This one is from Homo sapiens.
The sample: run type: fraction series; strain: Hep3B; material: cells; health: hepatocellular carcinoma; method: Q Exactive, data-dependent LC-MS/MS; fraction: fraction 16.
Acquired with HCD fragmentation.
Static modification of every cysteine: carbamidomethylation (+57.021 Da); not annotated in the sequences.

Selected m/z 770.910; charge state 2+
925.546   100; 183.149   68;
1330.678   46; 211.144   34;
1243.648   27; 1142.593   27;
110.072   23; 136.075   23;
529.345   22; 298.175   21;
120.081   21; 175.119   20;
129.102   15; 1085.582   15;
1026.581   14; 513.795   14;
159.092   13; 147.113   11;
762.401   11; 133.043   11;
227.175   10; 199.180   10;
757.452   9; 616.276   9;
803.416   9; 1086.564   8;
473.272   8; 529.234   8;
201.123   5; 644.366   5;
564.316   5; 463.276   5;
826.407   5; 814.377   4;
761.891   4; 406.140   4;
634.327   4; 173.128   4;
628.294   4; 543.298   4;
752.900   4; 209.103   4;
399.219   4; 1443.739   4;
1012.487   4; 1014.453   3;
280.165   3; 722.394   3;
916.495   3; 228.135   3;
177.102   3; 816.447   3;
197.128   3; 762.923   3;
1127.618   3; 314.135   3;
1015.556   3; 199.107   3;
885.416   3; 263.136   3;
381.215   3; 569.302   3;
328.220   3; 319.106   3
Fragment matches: 175.119 y1, 529.345 y5, 644.366 y6, 757.452 y7, 925.546 y9, 463.276 y9 2+, 1085.582 y10, 543.298 y10 2+, 1142.593 y11, 1243.648 y12, 1330.678 y13, 1443.739 y14, 722.394 y14 2+, 211.144 b2, 298.175 b3, 399.219 b4, 616.276 b6, 1012.487 b10, 280.165 b3-H2O, 381.215 b4-H2O, 183.149 a2, 761.891 parent-H2O 2+, 762.401 parent-NH3 2+, 173.128 int. LS-CO, 201.123 int. LS, 319.106 int. TGC, 406.140 int. STGC, 133.043 imm(C(cam))
Candidates: {"PLSTGCPALDAALVR": "99%"}
Modified residues: only the fixed ones
Explained intensity: 65%
Protein match: Rho family-interacting cell polarization regulator 1 (RIPOR1, Q6ZS17)
Position in protein: 891-905
Organism: Homo sapiens
Residues whose order the peaks leave open: P7-A8, A11-V14